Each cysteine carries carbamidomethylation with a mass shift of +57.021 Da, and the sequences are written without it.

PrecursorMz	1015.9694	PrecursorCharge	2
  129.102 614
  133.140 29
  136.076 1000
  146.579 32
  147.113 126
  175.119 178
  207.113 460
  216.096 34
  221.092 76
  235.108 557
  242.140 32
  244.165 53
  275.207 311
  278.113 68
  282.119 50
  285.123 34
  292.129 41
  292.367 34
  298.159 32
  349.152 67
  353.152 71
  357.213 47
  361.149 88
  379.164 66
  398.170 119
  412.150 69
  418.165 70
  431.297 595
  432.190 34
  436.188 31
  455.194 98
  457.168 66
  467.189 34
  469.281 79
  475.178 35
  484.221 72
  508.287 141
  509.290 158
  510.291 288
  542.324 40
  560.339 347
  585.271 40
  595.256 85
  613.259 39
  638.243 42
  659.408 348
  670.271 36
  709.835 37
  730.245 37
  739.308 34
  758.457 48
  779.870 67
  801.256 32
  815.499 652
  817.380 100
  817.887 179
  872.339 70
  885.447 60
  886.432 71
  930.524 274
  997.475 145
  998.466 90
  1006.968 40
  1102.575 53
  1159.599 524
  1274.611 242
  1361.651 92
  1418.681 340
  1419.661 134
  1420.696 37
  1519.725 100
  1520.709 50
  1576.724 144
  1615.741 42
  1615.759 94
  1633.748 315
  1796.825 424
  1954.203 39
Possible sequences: {"AYYGGTGSDGGDDGVVEGVKK": 0.99}
Formula: C86H131N23O34
Monoisotopic mass: 2029.9229 Da
Share of listed intensity explained: 76%
Cleavages seen: 16 of 20
From protein: Uncharacterized protein (LOC100827723, I1IQE0)
Residues: 103-123
Taxon: Brachypodium distachyon
Measured neutral mass: 2029.924 Da
Residues the ladder does not order: A1-Y2, G11-D12, G14-V15, G18-V19
Ions assigned: 129.102: y1-H2O | 136.076: Imm-Y | 147.113: y1 | 207.113: a2 | 216.096: int. GGT | 221.092: int. YG | 235.108: b2 | 275.207: y2 | 278.113: int. YGG | 379.164: int. YGGT | 398.170: b3 | 431.297: y4 | 455.194: b4 | 542.324: y5-H2O | 560.339: y5 | 595.256: b6-H2O | 613.259: b6 | 659.408: y6 | 670.271: b7 | 709.835: y15++ | 739.308: b8-H2O | 779.870: y17-H2O++ | 815.499: y8 | 817.380: y18++ | 817.887: y18++ M+1 | 872.339: b9 | 930.524: y9 | 1006.968: p-H2O++ | 1102.575: y11 | 1159.599: y12 | 1274.611: y13 | 1361.651: y14 | 1418.681: y15 | 1519.725: y16 | 1576.724: y17 | 1615.759: y18-H2O | 1633.748: y18 | 1796.825: y19

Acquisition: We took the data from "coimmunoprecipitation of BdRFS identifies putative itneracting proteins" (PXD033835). Derived from Brachypodium distachyon. Digested with trypsin. The peptides were measured on Q Exactive HF. Peaks come from MaxQuant's processed lists, in which most multiply charged fragments are given as 1+.